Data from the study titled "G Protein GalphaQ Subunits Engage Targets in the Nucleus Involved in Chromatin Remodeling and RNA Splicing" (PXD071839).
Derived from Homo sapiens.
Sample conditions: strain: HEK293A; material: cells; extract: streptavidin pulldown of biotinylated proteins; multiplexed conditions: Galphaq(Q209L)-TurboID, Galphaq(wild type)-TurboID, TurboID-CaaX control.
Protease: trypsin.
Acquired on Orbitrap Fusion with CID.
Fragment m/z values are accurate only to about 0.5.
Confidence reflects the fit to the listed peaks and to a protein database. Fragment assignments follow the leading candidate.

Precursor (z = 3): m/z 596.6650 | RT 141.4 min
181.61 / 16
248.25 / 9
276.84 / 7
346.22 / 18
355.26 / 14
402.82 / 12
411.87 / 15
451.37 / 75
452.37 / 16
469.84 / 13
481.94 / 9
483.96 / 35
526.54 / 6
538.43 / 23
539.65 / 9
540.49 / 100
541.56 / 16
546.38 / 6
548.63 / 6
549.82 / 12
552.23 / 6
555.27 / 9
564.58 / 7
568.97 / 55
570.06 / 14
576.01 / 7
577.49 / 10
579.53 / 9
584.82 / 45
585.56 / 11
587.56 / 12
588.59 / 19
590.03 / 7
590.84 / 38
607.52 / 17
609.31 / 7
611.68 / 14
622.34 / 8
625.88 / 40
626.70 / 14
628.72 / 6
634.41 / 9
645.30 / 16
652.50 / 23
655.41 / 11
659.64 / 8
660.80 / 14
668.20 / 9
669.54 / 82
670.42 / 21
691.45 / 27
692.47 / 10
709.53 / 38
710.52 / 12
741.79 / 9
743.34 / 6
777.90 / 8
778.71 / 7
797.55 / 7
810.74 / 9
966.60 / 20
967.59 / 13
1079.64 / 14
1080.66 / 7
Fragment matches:
- 451.37: y1
- 538.43: y2
- 652.50: y4
- 709.53: y5
- 355.26: y5++
- 411.87: y6++
- 622.34: b2
- 966.60: b5
- 483.96: b5++
- 1079.64: b6
- 540.49: b6++
- 568.97: b7++
- 625.88: b9++
- 669.54: b10++
- 577.49: y3-H2O
- 691.45: y5-H2O
- 588.59: b8-H2O++
- 590.84: prec-H2O+++
- 452.37: y1 isotope
- 692.47: y5-H2O isotope
- 710.52: y5 isotope
- 967.59: b5 isotope
- 1080.66: b6 isotope
Peptide matches:
1. [+304.2071]-WMTGWLGGGSK[+304.2071] (confidence 90%)
2. [+304.2071]-SGLFLGSISSSSSVR (confidence 5%)
Chemical formula: C70[13C]14H128N16[15N]4O20S
Calculated monoisotopic mass: 1786.9686 Da
Mass error: +2.6 ppm
Matched intensity: 60%
Neutral mass: 1786.973 Da